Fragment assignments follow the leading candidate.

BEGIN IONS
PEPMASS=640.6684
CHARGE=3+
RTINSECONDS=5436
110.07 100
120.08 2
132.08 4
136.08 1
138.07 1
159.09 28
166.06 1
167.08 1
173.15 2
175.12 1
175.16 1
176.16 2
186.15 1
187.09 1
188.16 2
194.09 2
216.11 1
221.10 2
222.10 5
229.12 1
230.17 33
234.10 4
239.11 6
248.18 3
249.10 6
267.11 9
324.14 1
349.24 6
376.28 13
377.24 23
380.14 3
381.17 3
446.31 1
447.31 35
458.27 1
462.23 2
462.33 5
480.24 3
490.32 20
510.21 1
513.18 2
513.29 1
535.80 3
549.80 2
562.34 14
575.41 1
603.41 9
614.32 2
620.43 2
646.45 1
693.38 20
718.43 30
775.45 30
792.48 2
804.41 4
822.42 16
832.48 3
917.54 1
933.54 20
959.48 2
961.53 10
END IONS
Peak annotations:
y(1) +K[TMT6plex]: 376.28
y(2) +A: 447.31
y(3) +D: 562.34
y(4) +M: 693.38
y(5) +E: 822.42
y(6) +H: 959.48
y(6)(2+): 480.24
b(1) +[TMT6plex]-F: 377.24
b(2) +I: 490.32
b(3) +L: 603.41
b(4) +D: 718.43
b(5) +G: 775.45
b(6) +W: 961.53
b(7)(2+) +H: 549.80
b(8)(2+) +E: 614.32
y(5)-H2O: 804.41
a(1): 349.24
a(2): 462.33
a(3): 575.41
a(6): 933.54
int(LD): 229.12
int(HE-CO): 239.11
int(HE-H2O): 249.10
int(HE): 267.11
int(WH): 324.14
int(GWH): 381.17
int(GWHE): 510.21
int(HEMD): 513.18
imm H: 110.07
imm F: 120.08
imm W: 159.09
cleaved tag: 230.17
Rank 1: [TMT6plex]-FILDGWHEMDAK[TMT6plex] (99%)
Modified residues: a TMT 6/10/11-plex tag on the N-terminus and a TMT 6/10/11-plex tag on K12 | Calculated mass: 1919.0017 Da | Precursor error: -9.5 ppm | Intensity explained: 89% | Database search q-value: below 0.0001 | Order not fixed by the main ion series: none

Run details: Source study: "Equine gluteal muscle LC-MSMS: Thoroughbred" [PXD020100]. The sample was taken from Equus caballus. The sample: strain: Thoroughbred; material: gluteus medius muscle; mixed groups: 5 RER-susceptible and 5 control horses in one TMT11 multiplex. Proteolysis was carried out with trypsin. Data were collected on Q Exactive HF.